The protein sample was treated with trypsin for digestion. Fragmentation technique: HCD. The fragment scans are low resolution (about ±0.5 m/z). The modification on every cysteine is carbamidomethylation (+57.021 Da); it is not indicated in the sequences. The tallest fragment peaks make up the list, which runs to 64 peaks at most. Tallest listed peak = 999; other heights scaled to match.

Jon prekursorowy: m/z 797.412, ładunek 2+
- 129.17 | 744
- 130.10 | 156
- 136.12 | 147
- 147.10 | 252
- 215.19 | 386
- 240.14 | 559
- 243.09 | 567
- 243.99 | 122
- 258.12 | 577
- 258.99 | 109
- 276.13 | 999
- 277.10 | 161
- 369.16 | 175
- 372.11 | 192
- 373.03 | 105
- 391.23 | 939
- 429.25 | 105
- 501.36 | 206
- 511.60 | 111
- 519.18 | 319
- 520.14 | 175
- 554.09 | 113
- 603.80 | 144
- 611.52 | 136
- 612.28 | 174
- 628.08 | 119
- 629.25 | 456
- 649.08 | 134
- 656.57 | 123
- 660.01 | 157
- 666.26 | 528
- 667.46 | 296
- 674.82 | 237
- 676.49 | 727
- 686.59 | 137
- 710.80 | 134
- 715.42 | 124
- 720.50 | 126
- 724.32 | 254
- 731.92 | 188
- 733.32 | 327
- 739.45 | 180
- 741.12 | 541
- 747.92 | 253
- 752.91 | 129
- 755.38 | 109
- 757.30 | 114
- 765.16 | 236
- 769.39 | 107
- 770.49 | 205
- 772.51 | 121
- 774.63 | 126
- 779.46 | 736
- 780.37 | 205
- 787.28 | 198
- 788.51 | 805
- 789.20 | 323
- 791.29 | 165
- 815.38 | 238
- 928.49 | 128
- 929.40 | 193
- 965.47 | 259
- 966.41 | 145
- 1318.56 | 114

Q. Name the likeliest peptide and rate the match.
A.
* LEEKEWLFKDEK (99%)

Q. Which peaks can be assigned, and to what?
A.
147.10: y1
215.19: a2
243.09: b2
258.12: y2-H2O
276.13: y2
372.11: b3
391.23: y3
519.18: y4
612.28: b5-NH3
629.25: b5
660.01: b10++
666.26: y5
667.46: y5 isotope
676.49: y10++
724.32: b11++
741.12: y11++
779.46: y6
780.37: y6 isotope
788.51: precursor-H2O++
789.20: precursor-NH3++
815.38: b6
928.49: b7
965.47: y7
966.41: y7 isotope
1318.56: b10